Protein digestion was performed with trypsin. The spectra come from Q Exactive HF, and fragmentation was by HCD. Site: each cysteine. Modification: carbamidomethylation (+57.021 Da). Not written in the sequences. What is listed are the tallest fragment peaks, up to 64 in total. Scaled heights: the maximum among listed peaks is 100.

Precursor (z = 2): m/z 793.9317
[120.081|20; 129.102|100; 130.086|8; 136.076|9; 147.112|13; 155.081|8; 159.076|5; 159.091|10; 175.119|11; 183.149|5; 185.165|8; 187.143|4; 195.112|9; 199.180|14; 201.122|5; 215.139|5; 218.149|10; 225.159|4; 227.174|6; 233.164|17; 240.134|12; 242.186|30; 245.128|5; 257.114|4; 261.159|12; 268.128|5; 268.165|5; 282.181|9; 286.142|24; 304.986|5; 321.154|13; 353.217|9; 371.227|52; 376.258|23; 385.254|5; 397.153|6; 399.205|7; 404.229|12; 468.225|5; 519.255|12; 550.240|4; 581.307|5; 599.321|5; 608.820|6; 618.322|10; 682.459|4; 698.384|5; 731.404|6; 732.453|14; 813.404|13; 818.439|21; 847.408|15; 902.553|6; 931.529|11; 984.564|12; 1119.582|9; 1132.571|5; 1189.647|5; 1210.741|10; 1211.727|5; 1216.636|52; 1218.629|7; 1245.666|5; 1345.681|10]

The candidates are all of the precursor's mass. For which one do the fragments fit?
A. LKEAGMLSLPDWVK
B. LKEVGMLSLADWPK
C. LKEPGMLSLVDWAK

LKEPGMLSLVDWAK, candidate C. The counts of b and y ions that match are 6 for A, 6 for B and 14 for C.

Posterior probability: 99%
Peaks accounted for:
y1-H2O 129.102
y1-NH3 130.086
y1 147.112
immonium W 159.091
y2-NH3 201.122
y2 218.149
b2-NH3 225.159
b2 242.186
b3-H2O 353.217
b3 371.227
internal PGML 399.205
y3 404.229
y4 519.255
internal PGMLSL 599.321
y11^2 608.820
y5 618.322
y6 731.404
y7 818.439
y8 931.529
y10 1119.582
y11 1216.636
y12 1345.681